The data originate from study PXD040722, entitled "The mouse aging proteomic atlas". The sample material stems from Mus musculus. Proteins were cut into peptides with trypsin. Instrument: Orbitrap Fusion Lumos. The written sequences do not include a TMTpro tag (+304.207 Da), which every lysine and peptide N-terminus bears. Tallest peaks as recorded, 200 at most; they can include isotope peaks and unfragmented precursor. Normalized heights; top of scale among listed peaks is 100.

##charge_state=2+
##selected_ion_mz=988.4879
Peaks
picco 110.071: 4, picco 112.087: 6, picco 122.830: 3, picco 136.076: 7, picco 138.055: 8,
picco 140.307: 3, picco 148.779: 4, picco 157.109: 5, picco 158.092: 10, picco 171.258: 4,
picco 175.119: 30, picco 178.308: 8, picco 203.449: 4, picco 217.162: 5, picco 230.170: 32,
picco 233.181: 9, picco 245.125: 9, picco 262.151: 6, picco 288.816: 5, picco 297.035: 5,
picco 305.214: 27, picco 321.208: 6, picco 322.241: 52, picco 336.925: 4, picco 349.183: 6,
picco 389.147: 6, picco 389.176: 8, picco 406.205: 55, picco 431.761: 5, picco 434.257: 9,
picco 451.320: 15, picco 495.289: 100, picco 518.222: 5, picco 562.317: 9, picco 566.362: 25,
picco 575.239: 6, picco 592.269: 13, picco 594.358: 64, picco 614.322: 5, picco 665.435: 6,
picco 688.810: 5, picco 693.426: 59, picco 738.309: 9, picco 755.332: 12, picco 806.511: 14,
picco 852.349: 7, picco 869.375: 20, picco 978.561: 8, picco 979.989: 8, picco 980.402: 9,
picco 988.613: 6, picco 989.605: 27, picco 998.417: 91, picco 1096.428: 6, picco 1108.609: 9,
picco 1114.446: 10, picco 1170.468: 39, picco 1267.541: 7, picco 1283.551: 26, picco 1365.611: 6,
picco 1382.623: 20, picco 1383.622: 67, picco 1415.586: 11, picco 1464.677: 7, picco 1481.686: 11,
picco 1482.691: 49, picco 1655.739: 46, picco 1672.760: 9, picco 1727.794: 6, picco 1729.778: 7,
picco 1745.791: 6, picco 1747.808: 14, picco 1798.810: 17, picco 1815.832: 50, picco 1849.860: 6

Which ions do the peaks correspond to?
b1 (495.289), y9 (998.417), b2 (594.358), b3 (693.426), y4 (406.205), y11 (1170.468), y1 (175.119), intact tag (305.214), y12 (1283.551), a2 (566.362), y8 (869.375), y13 (1382.623), b4 (806.511), y6 (592.269), y7 (755.332), y14 (1481.686), y1-NH3 (158.092), y9-H2O (980.402), y7-NH3 (738.309), y2-NH3 (245.125), b6 (978.561), y4-NH3 (389.176), imm(Y) (136.076), y8-NH3 (852.349), y6-NH3 (575.239), y3 (349.183), imm(R-NH3) (112.087), y10-NH3 (1096.428), a3 (665.435), y2 (262.151), y5-NH3 (518.222), y1-H2O (157.109)

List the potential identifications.
W(+3.99)VVIGDENYGEGSSR (confidence 90%)

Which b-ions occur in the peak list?
b1, b2, b3, b4 and b6.

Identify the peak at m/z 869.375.
You are looking at y8 at m/z 869.375, which corresponds to the last 8 residues (NYGEGSSR), charge 1+.